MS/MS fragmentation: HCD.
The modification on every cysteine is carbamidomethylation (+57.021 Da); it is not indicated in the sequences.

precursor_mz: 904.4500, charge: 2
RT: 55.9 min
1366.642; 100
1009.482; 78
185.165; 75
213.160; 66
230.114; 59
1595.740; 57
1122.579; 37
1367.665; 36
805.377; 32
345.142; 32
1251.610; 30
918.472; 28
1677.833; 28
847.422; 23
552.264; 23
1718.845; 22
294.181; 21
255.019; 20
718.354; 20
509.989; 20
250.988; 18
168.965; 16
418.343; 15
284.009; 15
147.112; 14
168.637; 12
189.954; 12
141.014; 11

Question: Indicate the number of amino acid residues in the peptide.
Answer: Its length is 15 residues.

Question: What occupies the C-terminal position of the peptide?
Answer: K (lysine).

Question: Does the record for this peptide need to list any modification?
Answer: No.

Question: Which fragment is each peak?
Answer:
y1 +K	147.112
y2 +F	294.181
y4 +EE	552.264
y8	1009.482
y9 +L	1122.579
y10 +E	1251.610
y11 +D	1366.642
y13 +TQ	1595.740
b2 +LV	213.160
b12-H2O	1367.665
a2	185.165
internal-TQ	230.114
internal-TQD	345.142

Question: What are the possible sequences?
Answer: LVTQDELDQTLEEFK [0.99]

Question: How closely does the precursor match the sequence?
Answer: The calculated m/z equals 904.4516; accordingly, the error equals -1.8 ppm.